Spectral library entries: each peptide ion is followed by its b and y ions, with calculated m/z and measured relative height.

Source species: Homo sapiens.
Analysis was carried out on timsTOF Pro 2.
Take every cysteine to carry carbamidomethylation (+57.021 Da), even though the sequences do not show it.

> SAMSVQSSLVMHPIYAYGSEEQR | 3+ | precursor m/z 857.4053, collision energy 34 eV
<peaks>
- [290.117,854] b3
- [303.178,305] y2
- [377.149,473] b4
- [432.220,381] y3
- [476.217,366] b5
- [604.276,709] b6
- [648.295,374] y5
- [656.812,465] y11^2
- [691.308,511] b7
- [705.316,420] y6
- [725.341,221] y12^2
- [734.868,496] b14^2
- [790.862,359] y13^2
- [816.400,420] b15^2
- [840.396,694] y14^2
- [868.380,397] y7
- [891.424,427] b9
- [896.938,336] y15^2
- [933.450,458] b17^2
- [939.417,397] y8
- [940.454,420] y16^2
- [983.970,999] y17^2
- [990.492,397] b10
- [1047.999,320] y18^2
- [1097.533,488] y19^2
- [1102.480,442] y9
- [1121.533,313] b11
- [1141.050,473] y20^2
- [1215.564,206] y10
- [1312.617,244] y11
</peaks>

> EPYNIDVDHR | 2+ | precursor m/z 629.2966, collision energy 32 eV
<peaks>
- [227.103,230] b2
- [312.178,710] y2
- [390.166,238] b3
- [427.205,225] y3
- [504.209,247] b4
- [526.273,247] y4
- [617.293,289] b5
- [641.300,999] y5
- [732.320,157] b6
- [754.384,255] y6
- [868.427,480] y7
- [946.415,302] b8
- [1031.490,153] y8
- [1128.543,174] y9
</peaks>

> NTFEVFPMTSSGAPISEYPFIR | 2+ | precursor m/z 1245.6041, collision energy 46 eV
<peaks>
- [492.209,861] b4
- [591.277,275] b5
- [738.346,712] b6
- [966.439,999] b8
- [1121.599,524] y9
- [1154.519,300] b10
- [1369.609,137] b13
- [1423.722,562] y13
</peaks>

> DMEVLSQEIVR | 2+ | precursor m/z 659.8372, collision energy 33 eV
<peaks>
- [247.075,180] b2
- [274.187,96] y2
- [376.117,639] b3
- [387.271,98] y3
- [475.186,264] b4
- [516.314,132] y4
- [588.270,143] b5
- [644.373,100] y5
- [675.302,84] b6
- [731.405,656] y6
- [803.360,146] b7
- [844.489,999] y7
- [932.403,55] b8
- [943.557,264] y8
- [1072.600,275] y9
</peaks>

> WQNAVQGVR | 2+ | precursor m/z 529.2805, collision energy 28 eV
<peaks>
- [315.145,329] b2
- [331.209,309] y3
- [429.188,140] b3
- [459.267,228] y4
- [500.225,211] b4
- [558.336,241] y5
- [599.294,277] b5
- [629.373,374] y6
- [743.416,999] y7
- [871.474,368] y8
- [883.442,85] b8
</peaks>

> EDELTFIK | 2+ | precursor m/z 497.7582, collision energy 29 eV
<peaks>
- [260.197,813] y2
- [374.119,410] b3
- [407.265,447] y3
- [508.313,999] y4
- [588.251,323] b5
- [621.397,447] y5
- [750.440,577] y6
- [865.467,366] y7
</peaks>

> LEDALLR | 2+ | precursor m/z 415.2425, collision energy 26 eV
<peaks>
- [243.134,66] b2
- [288.203,44] y2
- [358.161,89] b3
- [401.287,92] y3
- [429.198,34] b4
- [472.324,402] y4
- [542.282,68] b5
- [587.351,999] y5
- [716.394,866] y6
</peaks>